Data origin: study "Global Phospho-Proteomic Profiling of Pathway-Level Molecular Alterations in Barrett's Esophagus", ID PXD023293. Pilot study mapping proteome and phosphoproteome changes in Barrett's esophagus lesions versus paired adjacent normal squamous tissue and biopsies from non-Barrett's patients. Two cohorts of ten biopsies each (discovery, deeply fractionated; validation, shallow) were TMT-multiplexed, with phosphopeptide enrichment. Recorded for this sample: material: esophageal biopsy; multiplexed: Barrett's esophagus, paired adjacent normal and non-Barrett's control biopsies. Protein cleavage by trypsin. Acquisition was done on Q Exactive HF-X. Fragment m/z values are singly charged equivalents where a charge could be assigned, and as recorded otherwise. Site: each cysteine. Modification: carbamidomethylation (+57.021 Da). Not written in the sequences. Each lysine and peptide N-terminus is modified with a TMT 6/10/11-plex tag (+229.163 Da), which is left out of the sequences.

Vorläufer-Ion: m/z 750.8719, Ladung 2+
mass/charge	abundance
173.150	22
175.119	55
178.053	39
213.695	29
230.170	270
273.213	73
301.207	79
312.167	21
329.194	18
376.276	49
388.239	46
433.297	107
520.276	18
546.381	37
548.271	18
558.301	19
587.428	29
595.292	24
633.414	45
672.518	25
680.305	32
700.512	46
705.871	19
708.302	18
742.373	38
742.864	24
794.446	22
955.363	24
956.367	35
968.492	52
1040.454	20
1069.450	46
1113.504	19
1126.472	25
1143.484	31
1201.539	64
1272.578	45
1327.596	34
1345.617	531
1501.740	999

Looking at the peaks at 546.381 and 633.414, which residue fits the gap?
Gap of 87.033 observed, consistent with residue mass 87.032 for serine (S).

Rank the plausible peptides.
ASCCCSLGK [secure]

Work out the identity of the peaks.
[(376.276, "y_1"), (433.297, "y_2"), (546.381, "y_3"), (633.414, "y_4"), (1113.504, "y_7"), (301.207, "b_1"), (388.239, "b_2"), (548.271, "b_3"), (708.302, "b_4"), (955.363, "b_6"), (273.213, "a_1"), (520.276, "a_3"), (680.305, "a_4"), (230.170, "cleaved tag")]

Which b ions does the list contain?
b1, b2, b3, b4 and b6.